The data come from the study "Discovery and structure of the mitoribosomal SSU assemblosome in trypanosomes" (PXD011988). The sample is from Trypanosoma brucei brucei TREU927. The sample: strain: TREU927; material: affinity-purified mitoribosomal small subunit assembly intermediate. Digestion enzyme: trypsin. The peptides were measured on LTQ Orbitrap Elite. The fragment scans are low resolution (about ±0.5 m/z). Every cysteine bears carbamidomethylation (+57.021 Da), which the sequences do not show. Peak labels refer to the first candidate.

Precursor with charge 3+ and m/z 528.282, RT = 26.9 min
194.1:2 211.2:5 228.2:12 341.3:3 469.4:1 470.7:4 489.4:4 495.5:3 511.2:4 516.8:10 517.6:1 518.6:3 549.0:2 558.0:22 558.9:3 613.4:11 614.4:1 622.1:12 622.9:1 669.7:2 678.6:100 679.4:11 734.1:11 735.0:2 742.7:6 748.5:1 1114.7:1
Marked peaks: y4 511.2; y9 1114.7; y9^2+ 558.0; y10^2+ 622.1; y11^2+ 678.6; y12^2+ 742.7; y12^3+ 495.5; b2 228.2; b3 341.3; b4 469.4; y12-H2O^3+ 489.4; b2-NH3 211.2
Candidate peptides:
* VQLQPTEYLAQHR, 90%
Share of listed intensity explained: 73%; Bond coverage: 5 of 12; Protein's organism: Trypanosoma brucei; Precursor neutral mass: 1581.824 Da; Order not fixed by the main ion series: P5-L9, A10-R13